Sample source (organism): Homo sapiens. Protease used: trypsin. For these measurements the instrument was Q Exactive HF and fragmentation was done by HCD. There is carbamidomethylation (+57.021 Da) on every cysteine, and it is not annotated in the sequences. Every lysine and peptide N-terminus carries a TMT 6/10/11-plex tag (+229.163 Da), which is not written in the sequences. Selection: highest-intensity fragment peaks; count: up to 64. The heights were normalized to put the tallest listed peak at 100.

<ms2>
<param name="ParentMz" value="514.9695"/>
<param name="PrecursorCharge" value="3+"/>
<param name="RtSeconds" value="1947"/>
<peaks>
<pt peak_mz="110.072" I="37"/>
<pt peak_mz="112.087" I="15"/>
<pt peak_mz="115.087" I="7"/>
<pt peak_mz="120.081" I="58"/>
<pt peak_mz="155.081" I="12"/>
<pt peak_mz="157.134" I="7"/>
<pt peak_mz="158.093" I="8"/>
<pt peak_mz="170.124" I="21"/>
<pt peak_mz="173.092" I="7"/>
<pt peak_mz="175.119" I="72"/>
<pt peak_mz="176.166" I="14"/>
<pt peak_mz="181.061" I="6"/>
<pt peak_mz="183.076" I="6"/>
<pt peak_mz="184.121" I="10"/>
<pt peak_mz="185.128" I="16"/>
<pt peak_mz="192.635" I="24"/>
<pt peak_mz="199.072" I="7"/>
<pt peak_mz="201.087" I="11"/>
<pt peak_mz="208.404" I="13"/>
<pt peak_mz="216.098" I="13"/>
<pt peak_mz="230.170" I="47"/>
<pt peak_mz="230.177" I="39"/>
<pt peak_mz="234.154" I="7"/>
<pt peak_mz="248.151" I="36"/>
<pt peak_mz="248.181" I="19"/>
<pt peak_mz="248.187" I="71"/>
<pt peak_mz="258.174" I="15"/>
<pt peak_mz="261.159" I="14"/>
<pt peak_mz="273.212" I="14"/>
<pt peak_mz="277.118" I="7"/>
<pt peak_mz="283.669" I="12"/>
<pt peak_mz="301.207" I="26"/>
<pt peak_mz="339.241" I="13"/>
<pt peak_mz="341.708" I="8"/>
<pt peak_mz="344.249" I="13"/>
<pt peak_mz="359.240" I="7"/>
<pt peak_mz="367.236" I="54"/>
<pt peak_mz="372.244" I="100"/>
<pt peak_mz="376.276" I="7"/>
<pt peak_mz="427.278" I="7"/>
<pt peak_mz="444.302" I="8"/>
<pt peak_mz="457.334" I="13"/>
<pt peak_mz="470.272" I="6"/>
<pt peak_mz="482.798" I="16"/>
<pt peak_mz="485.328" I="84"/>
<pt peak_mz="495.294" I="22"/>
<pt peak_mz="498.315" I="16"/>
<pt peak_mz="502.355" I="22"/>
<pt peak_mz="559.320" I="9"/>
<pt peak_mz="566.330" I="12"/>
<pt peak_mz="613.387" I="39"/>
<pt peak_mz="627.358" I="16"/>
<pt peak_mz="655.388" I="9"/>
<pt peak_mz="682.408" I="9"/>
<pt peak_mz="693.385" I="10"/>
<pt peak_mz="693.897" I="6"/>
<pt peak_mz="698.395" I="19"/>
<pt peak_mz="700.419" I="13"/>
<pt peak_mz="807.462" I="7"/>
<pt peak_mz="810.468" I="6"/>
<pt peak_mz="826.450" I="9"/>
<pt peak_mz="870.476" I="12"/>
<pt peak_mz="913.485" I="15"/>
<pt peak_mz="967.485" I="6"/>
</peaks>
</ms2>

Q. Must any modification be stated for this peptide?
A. No, nothing to report.

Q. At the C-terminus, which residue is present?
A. Arginine (R)

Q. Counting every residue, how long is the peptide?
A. Its length is 12 residues.

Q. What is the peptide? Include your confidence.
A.
1. AALQSQAEALRR (prob. 0.99)

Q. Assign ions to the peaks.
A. b2 = 372.244; b3 = 485.328; y1 = 175.119; tag ion = 230.170; b4 = 613.387; b1 = 301.207; y6-NH3 = 698.395; y4-NH3 = 498.315; y5-NH3 = 627.358; y4++ = 258.174; immonium R-NH3 = 112.087; y8-NH3 = 913.485; a1 = 273.212; a2 = 344.249; a3 = 457.334; b5 = 700.419; y7-NH3 = 826.450; b5-H2O = 682.408; y3 = 444.302; y1-NH3 = 158.093; y3-NH3 = 427.278; EALR internal = 470.272; b6-H2O = 810.468